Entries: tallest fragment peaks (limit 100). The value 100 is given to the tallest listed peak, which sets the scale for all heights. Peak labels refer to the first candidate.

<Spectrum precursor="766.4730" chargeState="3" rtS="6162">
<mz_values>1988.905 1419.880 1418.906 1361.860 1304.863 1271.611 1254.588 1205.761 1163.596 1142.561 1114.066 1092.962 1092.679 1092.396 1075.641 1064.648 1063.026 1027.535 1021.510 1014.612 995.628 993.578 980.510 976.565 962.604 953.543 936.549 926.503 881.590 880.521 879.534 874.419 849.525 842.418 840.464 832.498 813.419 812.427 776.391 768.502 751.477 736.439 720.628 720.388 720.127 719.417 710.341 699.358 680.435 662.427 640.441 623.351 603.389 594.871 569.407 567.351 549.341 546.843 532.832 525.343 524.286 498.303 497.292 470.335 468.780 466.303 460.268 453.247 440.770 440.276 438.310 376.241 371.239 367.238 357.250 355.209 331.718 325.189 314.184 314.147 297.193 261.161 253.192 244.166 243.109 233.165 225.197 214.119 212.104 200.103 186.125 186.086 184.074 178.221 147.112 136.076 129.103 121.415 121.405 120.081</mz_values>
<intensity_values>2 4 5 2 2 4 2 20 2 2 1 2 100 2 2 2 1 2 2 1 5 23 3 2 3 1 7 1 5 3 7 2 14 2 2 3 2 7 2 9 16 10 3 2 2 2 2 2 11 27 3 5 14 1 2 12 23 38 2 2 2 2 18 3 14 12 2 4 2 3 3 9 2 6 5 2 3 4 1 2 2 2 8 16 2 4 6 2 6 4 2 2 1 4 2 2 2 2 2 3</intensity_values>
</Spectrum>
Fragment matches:
mz,ion
1092.679,y10
546.843,y10^2+
662.427,b7-18
549.341,b6-18
993.578,b11
1205.761,y11
751.477,b8
244.166,y2
603.389,y11^2+
466.303,b5
567.351,b6
680.435,b7
376.241,y7-17^2+
768.502,y7
253.192,b2
936.549,b10
879.534,b9
225.197,a2
212.104,internal PN
367.238,b4
995.628,y9
881.590,y8
357.250,y3
623.351,internal PNIQAV
325.189,internal LPN
453.247,internal PNIQ
200.103,internal AQ
438.310,a5
640.441,y6
470.335,y4
524.286,internal PNIQA
1361.860,y13
129.103,y1-18
569.407,y5
314.147,internal AQGG
243.109,internal QGG
214.119,internal GGV
186.086,internal QG
147.112,y1
594.871,y11-17^2+
Peptide call: [Delta:H(2)C(2)]-LLGGVTIAQGGVLPNIQAVLLPK
Probability correct: 90%
Monoisotopic mass: 2296.3882 Da
Error: +3.9 ppm
Bond coverage: 20 of 22
Neutral mass: 2296.397 Da
Order taken from the database: L1-L2

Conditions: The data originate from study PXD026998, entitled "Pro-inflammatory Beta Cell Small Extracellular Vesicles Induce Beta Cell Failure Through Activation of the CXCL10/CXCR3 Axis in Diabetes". Organism(s): Mus musculus. Experimental condition: strain: MIN6; material: small extracellular vesicles from beta cells; treatment: pro-inflammatory cytokines. The peptides come from proteins digested with trypsin. Spectra were acquired by HCD fragmentation; the instrument was Orbitrap Fusion Lumos.